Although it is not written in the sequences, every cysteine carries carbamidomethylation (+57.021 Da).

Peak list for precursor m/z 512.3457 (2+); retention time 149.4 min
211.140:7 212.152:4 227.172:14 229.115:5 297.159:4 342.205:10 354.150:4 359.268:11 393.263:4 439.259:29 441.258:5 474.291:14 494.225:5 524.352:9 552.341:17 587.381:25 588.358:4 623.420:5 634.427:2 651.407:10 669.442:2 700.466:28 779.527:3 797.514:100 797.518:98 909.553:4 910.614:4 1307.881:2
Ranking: {"LLPLLDLVK": "99%"}
Monoisotopic mass: 1022.6740 Da | Explained intensity: 59% | Cleavages seen: 6 of 8 | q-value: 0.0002 | Stretches of unproven order: L7-K9
Fragment assignments: y3 = 359.268 | y4 = 474.291 | y5 = 587.381 | y6 = 700.466 | y7 = 797.514 | y8 = 910.614 | b2 = 227.172 | internal LLD = 342.205 | internal PLLD = 439.259 | internal PLLDL = 552.341

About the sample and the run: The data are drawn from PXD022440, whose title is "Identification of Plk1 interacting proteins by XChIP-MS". The sample analysed here came from Xenopus laevis. The study asks which chromatin-bound and nuclear proteins interact with Polo-like kinase 1 during unperturbed DNA replication in Xenopus egg extracts. Sperm nuclei replicated in extract for 15 or 60 minutes were cross-linked, their chromatin was sheared, and it was immunoprecipitated with anti-Plk1 or pre-immune control serum before shotgun proteomics. Conditions of this sample: material: chromatin immunoprecipitate from sperm nuclei replicated in egg extract; extract: formaldehyde cross-linked chromatin immunoprecipitation, in-gel tryptic digest. Cleaved with trypsin. The mass spectrometer was TripleTOF 4600.